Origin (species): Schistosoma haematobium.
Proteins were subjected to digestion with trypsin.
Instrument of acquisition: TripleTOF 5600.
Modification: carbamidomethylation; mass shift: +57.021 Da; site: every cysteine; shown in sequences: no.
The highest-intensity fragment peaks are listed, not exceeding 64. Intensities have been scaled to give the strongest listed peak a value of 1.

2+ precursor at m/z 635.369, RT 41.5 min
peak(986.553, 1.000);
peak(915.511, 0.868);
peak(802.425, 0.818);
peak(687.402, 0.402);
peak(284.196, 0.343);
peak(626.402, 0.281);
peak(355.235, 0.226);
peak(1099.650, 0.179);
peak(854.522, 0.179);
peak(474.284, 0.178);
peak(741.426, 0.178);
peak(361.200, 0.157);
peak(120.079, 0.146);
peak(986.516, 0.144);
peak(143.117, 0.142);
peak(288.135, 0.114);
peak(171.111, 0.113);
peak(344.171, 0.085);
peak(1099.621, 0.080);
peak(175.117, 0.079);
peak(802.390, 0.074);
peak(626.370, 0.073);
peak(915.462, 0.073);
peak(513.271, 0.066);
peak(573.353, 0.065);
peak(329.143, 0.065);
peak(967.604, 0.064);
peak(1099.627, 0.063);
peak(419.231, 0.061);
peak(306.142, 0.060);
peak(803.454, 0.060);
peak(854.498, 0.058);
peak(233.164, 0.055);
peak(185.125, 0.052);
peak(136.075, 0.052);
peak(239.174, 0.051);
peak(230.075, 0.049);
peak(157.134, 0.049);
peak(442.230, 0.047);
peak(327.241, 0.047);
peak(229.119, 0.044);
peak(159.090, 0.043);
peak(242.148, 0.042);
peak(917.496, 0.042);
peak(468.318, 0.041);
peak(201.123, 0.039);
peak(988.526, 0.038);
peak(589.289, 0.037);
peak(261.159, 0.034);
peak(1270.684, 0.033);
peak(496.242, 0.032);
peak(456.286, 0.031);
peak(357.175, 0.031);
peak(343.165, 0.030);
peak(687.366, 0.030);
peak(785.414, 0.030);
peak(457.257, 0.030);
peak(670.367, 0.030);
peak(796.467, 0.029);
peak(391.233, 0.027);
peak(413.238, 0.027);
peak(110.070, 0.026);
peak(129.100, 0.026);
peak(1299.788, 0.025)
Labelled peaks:
- 986.553: y(8)+
- 915.511: y(7)+
- 802.425: y(6)+
- 687.402: y(5)+
- 284.196: b(3)+
- 355.235: b(4)+
- 474.284: y(3)+
- 361.200: y(2)+
- 143.117: a(2)+
- 171.111: b(2)+
- 344.171: y(2)-NH3+
- 175.117: y(1)+
- 626.370: parent-H2O++
- 573.353: y(4)+
- 1099.627: y(9)+
- 442.230: int. IDNV
- 327.241: a(4)+
- 229.119: int. ID
- 159.090: Imm-W
- 468.318: b(5)+
- 201.123: int. ID-CO
- 343.165: int. IDN
- 457.257: y(3)-NH3+
- 670.367: y(5)-NH3+
- 796.467: b(8)+
- 413.238: int. IAID
Peptide candidates:
  GIIAIDNVLWR [99%]
Mods: none; Theoretical neutral mass: 1268.7241 Da; Intensity explained: 65%; Order not fixed by the main ion series: G1-I2